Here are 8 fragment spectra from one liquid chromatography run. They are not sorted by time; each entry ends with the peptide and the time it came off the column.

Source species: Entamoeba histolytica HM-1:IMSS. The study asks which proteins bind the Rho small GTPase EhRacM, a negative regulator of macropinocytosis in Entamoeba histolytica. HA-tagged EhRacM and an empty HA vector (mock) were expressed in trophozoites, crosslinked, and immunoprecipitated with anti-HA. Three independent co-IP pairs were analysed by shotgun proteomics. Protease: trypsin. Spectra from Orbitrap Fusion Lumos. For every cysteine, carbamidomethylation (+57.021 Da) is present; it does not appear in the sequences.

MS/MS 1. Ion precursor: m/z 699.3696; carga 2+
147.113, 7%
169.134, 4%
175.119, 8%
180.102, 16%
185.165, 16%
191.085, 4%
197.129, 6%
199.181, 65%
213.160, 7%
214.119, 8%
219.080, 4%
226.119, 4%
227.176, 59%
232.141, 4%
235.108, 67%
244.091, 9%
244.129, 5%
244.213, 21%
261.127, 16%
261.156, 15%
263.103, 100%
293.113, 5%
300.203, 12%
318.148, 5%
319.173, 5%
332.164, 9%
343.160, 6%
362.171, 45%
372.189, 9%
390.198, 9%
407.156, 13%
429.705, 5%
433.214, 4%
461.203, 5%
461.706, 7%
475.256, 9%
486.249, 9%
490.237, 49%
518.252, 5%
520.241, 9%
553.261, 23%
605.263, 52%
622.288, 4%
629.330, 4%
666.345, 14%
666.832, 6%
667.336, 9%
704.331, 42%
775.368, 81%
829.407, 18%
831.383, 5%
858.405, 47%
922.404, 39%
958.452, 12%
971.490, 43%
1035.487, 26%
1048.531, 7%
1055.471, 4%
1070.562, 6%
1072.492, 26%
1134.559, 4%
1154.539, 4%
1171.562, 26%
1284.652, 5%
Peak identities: 147.11 (y1 +K), 261.16 (y2 +N), 390.20 (y3 +E), 553.26 (y4 +Y), 666.35 (y5 +L), 829.41 (y6 +Y), 958.45 (y7 +E), 1072.49 (y8 +N), 1171.56 (y9 +V), 1284.65 (y10 +L), 227.18 (b2 +IL), 244.13 (y2-NH3), 372.19 (y3-H2O), 1055.47 (y8-NH3), 1154.54 (y9-NH3), 199.18 (a2), 343.16 (internal-VNE), 407.16 (internal-NEY), 520.24 (internal-NEYL)
Proposed peptide: ILVNEYLYENK
Match confidence: 99%
Probable second peptide in the scan: DFVLM[Oxidation]AVDGNSGR, 2+, precursor 698.83. Ions: 175.12 (y1), 232.14 (y2), 263.10 (b2), 319.17 (y3), 362.17 (b3), 433.21 (y4), 475.26 (b4), 490.24 (y5), 605.26 (y6), 622.29 (b5), 704.33 (y7), 775.37 (y8), 922.40 (y9), 1035.49 (y10), 1134.56 (y11)
Elution time: 60.9 minutes

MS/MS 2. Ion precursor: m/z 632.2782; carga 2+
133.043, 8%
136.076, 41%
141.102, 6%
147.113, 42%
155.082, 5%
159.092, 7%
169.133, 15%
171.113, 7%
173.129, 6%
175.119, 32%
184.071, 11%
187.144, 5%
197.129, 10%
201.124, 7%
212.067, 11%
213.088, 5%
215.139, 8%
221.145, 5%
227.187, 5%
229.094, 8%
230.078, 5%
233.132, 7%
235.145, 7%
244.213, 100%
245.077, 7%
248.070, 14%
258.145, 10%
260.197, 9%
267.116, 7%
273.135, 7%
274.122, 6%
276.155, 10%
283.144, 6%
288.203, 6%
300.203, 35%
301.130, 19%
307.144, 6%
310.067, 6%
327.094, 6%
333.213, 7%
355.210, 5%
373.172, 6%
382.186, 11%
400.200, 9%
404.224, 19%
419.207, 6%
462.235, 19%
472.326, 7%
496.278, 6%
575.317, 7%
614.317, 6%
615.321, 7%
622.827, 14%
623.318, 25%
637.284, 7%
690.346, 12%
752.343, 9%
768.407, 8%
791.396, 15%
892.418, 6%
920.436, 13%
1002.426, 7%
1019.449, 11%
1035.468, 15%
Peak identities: 147.11 (y1 +K), 276.16 (y2 +E), 462.24 (y3 +W), 575.32 (y4 +I), 690.35 (y5 +D), 791.40 (y6 +T), 920.44 (y7 +E), 1035.47 (y8 +D), 229.09 (b2 +NN), 258.15 (y2-H2O), 212.07 (b2-NH3), 327.09 (b3-NH3), 159.09 (imm W)
Proposed peptide: NNDETDIWEK
Match confidence: 99%
Elution time: 47.1 minutes

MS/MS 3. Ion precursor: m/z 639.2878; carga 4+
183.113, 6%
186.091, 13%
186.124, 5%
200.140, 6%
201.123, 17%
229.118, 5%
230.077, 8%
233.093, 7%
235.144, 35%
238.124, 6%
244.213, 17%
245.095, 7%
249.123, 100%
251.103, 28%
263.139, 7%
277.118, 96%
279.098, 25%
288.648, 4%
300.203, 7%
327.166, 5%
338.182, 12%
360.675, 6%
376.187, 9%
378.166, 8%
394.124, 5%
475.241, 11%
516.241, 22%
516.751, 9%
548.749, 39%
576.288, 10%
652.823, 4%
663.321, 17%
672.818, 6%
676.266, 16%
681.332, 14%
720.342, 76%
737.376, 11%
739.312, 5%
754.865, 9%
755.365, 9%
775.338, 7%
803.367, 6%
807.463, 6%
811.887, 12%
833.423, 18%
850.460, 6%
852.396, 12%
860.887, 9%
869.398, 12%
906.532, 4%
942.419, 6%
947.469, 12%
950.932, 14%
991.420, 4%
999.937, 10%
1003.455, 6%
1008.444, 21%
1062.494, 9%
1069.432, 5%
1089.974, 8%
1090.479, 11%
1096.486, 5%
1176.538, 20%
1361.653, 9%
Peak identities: 338.18 (y2 +YR), 475.24 (y3 +H), 238.12 (y3^2+), 576.29 (y4 +T), 288.65 (y4^2+), 663.32 (y5 +S), 720.34 (y6 +G), 360.68 (y6^2+), 833.42 (y7 +L), 947.47 (y8 +N), 1062.49 (y9 +D), 1176.54 (y10 +N), 652.82 (y11^2+ +K), 1361.65 (y12 +G), 681.33 (y12^2+), 754.87 (y13^2+ +F), 811.89 (y14^2+ +N), 869.40 (y15^2+ +D), 950.93 (y16^2+ +Y), 1008.44 (y17^2+ +D), 1089.97 (y18^2+ +Y), 277.12 (b2 +FE), 376.19 (b3 +V), 672.82 (y12-NH3^2+), 803.37 (y14-NH3^2+), 860.89 (y15-NH3^2+), 942.42 (y16-NH3^2+), 999.94 (y17-NH3^2+), 249.12 (a2), 186.12 (internal-GK), 201.12 (internal-EV-CO), 229.12 (internal-EV), 230.08 (internal-DN), 235.14 (internal-VY-CO), 251.10 (internal-YD-CO), 263.14 (internal-VY), 279.10 (internal-YD), 378.17 (internal-VYD), 394.12 (internal-DYD), 755.37 (y13^2+ isotope), 1090.48 (y18^2+ isotope)
Proposed peptide: FEVYDYDNFGKNDNLGSTHYR
Match confidence: 99%
Probable second peptide in the scan: VACHGIVLTNLEDKDIVCPEDR, 4+, precursor 639.07. Ions: 516.24 (y4), 737.38 (b7), 775.34 (y6), 850.46 (b8), 1003.46 (y8)
Elution time: 60.1 minutes

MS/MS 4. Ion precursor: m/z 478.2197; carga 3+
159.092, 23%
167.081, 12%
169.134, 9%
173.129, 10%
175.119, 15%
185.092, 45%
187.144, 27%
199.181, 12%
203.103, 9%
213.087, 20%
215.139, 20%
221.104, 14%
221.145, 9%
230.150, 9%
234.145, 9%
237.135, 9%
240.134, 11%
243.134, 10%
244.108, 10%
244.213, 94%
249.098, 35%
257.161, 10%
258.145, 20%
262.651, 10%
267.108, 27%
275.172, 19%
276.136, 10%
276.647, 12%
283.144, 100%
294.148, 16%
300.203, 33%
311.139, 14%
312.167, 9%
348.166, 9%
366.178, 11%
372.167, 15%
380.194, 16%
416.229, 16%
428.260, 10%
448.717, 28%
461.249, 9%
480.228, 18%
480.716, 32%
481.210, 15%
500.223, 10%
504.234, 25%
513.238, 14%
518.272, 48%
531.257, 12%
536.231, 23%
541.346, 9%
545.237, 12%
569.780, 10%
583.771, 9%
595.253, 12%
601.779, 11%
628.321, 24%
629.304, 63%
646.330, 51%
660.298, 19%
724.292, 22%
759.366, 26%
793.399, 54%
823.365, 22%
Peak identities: 294.15 (y2 +M[Oxidation]K), 480.23 (y3 +W), 595.25 (y4 +D), 724.29 (y5 +E), 823.37 (y6 +V), 480.72 (y7^2+ +H), 545.24 (y8^2+ +E), 601.78 (y9^2+ +L), 230.15 (y2-CH4SO), 276.14 (y2-H2O), 416.23 (y3-CH4SO), 531.26 (y4-CH4SO), 660.30 (y5-CH4SO), 759.37 (y6-CH4SO), 448.72 (y7-CH4SO^2+), 513.24 (y8-CH4SO^2+), 536.23 (y8-H2O^2+), 569.78 (y9-CH4SO^2+), 213.09 (b2-H2O), 203.10 (a2), 159.09 (imm W)
Proposed peptide: ETLEHVEDWM[Oxidation]K
Match confidence: 99%
Probable second peptide in the scan: YFQGWQK, 2+, precursor 478.74. Ions: 275.17 (y2), 311.14 (b2), 461.25 (y3), 518.27 (y4), 646.33 (y5), 793.40 (y6)
Elution time: 46.9 minutes

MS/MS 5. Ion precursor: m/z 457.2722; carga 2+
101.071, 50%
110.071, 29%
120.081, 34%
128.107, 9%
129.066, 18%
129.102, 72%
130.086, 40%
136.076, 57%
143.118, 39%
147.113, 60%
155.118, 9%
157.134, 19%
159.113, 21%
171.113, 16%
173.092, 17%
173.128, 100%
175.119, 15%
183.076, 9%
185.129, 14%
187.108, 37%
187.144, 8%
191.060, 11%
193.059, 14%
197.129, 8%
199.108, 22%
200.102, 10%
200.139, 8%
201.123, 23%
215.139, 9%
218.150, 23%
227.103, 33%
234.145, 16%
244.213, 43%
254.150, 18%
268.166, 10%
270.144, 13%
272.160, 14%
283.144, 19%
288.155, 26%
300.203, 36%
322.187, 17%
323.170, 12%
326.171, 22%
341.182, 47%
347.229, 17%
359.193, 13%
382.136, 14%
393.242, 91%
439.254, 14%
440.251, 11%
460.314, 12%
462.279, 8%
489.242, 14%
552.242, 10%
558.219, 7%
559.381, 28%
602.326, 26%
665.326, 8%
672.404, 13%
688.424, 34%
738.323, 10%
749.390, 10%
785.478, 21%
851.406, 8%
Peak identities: 147.11 (y1 +K), 234.15 (y2 +S), 347.23 (y3 +L), 460.31 (y4 +I), 559.38 (y5 +V), 688.42 (y6 +E), 785.48 (y7 +P), 393.24 (y7^2+), 129.07 (b2 +GA), 129.10 (y1-H2O), 130.09 (y1-NH3), 101.07 (a2), 326.17 (internal-PEV), 439.25 (internal-PEVI)
Proposed peptide: GAPEVILSK
Match confidence: 99%
Elution time: 43.9 minutes

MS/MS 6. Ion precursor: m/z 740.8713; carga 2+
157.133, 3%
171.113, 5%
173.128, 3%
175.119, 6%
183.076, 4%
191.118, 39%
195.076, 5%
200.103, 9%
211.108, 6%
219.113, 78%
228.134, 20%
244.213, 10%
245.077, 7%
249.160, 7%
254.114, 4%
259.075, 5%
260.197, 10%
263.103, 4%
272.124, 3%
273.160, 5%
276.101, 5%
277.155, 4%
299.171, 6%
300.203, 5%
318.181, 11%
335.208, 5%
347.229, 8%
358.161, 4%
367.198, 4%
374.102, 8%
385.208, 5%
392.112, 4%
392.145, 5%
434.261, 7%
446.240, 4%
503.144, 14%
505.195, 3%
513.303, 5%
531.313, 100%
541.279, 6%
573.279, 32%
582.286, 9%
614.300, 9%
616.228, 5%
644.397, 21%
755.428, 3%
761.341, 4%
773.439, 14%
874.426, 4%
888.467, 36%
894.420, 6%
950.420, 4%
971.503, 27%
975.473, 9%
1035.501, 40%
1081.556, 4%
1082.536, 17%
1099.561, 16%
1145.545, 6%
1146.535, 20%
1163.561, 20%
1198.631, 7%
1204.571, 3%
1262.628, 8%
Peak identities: 260.20 (y2 +LK), 347.23 (y3 +S), 434.26 (y4 +S), 531.31 (y5 +P), 644.40 (y6 +L), 773.44 (y7 +E), 888.47 (y8 +D), 1035.50 (y9 +M[Oxidation]), 1163.56 (y10 +Q), 582.29 (y10^2+), 1262.63 (y11 +V), 219.11 (b2 +FA), 318.18 (b3 +V), 446.24 (b4 +Q), 950.42 (b8), 513.30 (y5-H2O), 755.43 (y7-H2O), 971.50 (y9-CH4SO), 1099.56 (y10-CH4SO), 1145.55 (y10-H2O), 1146.54 (y10-NH3), 573.28 (y10-H2O^2+), 1198.63 (y11-CH4SO), 191.12 (a2), 171.11 (internal-AV), 228.13 (internal-VQ), 245.08 (internal-DE), 254.11 (internal-PSS-H2O), 272.12 (internal-PSS), 276.10 (internal-QM[Oxidation]), 299.17 (internal-AVQ), 358.16 (internal-DEL), 374.10 (internal-M[Oxidation]DE-H2O), 385.21 (internal-LPSS), 392.11 (internal-M[Oxidation]DE), 505.20 (internal-M[Oxidation]DEL)
Proposed peptide: FAVQM[Oxidation]DELPSSLK
Match confidence: 99%
Elution time: 59.2 minutes

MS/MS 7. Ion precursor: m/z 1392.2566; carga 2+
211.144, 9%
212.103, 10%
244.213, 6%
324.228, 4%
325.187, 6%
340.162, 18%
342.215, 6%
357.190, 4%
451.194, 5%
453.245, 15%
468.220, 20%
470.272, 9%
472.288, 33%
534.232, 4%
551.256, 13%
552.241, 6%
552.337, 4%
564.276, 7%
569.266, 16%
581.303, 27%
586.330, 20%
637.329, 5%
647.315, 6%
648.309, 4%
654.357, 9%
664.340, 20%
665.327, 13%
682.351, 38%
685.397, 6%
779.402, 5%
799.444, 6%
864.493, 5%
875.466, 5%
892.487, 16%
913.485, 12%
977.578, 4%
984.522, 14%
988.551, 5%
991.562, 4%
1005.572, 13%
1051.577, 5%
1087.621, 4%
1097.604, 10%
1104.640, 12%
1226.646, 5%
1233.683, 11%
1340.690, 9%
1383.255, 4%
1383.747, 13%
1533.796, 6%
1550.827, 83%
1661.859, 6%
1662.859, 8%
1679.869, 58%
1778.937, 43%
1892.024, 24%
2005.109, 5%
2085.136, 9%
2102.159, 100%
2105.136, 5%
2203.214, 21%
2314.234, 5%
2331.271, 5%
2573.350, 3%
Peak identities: 472.29 (y4), 586.33 (y5 +N), 685.40 (y6 +V), 799.44 (y7 +N), 913.49 (y8 +N), 984.52 (y9 +A), 1097.60 (y10 +L), 1226.65 (y11 +E), 1340.69 (y12 +N), 1550.83 (y14 +PL), 1679.87 (y15 +E), 1778.94 (y16 +V), 1892.02 (y17 +L), 2005.11 (y18 +L), 2102.16 (y19 +P), 1051.58 (y19^2+), 2203.21 (y20 +T), 2331.27 (y21 +Q), 2573.35 (y23 +NQ), 211.14 (b2 +LP), 325.19 (b3 +N), 453.25 (b4 +Q), 581.30 (b5 +Q), 682.35 (b6 +T), 779.40 (b7 +P), 892.49 (b8 +L), 1005.57 (b9 +L), 1104.64 (b10 +V), 1233.68 (b11 +E), 1533.80 (y14-NH3), 1661.86 (y15-H2O), 2085.14 (y19-NH3), 2314.23 (y21-NH3), 564.28 (b5-NH3), 664.34 (b6-H2O), 665.33 (b6-NH3), 875.47 (b8-NH3), 988.55 (b9-NH3), 1087.62 (b10-NH3), 654.36 (a6), 864.49 (a8), 977.58 (a9), 1383.26 (precursor-H2O^2+), 1383.75 (precursor-NH3^2+), 212.10 (internal-PN), 324.23 (internal-PLL), 340.16 (internal-PNQ), 468.22 (internal-PNQQ), 552.34 (internal-PLLVE), 569.27 (internal-PNQQT), 1662.86 (y15-H2O isotope)
Proposed peptide: LPNQQTPLLVEPLNELANNVNPSIR
Match confidence: 99%
Elution time: 84.7 minutes

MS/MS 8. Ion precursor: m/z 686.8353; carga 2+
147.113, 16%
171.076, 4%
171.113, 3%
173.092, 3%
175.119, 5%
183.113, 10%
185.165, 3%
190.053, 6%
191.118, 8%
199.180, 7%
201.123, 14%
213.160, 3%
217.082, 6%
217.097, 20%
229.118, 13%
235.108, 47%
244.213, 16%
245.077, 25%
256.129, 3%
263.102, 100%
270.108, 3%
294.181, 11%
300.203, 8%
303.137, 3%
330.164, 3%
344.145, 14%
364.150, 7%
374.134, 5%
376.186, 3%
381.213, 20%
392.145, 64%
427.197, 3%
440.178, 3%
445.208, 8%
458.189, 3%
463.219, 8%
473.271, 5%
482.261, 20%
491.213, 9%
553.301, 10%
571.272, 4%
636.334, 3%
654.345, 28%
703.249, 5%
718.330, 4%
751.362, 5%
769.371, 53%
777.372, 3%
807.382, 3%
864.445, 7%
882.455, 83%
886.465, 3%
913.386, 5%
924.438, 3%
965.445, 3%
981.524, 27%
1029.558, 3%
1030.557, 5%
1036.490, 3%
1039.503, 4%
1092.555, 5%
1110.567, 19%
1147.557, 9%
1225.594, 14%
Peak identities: 147.11 (y1 +K), 294.18 (y2 +F), 381.21 (y3 +S), 482.26 (y4 +T), 553.30 (y5 +A), 654.35 (y6 +T), 769.37 (y7 +D), 882.46 (y8 +L), 981.52 (y9 +V), 1110.57 (y10 +E), 1225.59 (y11 +D), 263.10 (b2 +FD), 392.15 (b3 +E), 491.21 (b4 +V), 636.33 (y6-H2O), 751.36 (y7-H2O), 376.19 (y7-H2O^2+), 864.45 (y8-H2O), 1092.56 (y10-H2O), 374.13 (b3-H2O), 235.11 (a2), 364.15 (a3), 463.22 (a4), 173.09 (internal-TA), 185.17 (internal-VL-CO), 201.12 (internal-EV-CO), 213.16 (internal-VL), 217.08 (internal-DT), 229.12 (internal-EV), 245.08 (internal-DE), 330.16 (internal-LDT), 344.15 (internal-DEV)
Proposed peptide: FDEVLDTATSFK
Match confidence: 99%
Elution time: 63.1 minutes